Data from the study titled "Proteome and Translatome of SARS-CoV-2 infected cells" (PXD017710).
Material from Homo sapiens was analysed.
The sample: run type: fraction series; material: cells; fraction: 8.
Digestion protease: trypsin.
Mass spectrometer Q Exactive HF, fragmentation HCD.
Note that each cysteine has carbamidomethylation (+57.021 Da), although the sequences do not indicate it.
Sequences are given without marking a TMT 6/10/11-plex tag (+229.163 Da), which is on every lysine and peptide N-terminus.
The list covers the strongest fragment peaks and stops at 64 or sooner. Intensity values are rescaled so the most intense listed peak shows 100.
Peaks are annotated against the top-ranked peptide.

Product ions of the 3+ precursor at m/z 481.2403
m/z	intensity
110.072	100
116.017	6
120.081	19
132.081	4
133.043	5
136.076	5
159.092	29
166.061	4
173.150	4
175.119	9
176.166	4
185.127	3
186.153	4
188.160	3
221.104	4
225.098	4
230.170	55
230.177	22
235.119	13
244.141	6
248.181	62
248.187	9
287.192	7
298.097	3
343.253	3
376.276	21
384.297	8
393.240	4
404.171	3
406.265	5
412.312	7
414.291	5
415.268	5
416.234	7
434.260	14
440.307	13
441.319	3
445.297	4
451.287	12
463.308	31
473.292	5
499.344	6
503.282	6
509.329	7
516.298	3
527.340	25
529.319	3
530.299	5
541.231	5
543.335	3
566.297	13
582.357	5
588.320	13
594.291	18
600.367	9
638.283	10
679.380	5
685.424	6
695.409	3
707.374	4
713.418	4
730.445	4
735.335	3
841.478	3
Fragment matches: 175.119 = y1, 244.141 = y2, 404.171 = y3, 541.231 = y4, 638.283 = y5, 735.335 = y6, 287.192 = b1, 434.260 = b2, 594.291 = b3, 707.374 = b4, 406.265 = a2, 566.297 = a3, 679.380 = a4, 110.072 = immonium H, 120.081 = immonium F, 133.043 = immonium C(cam), 230.170 = cleaved tag
Rank 1: GFCLPPHCS[Dehydrated]R
Estimated confidence: 0.75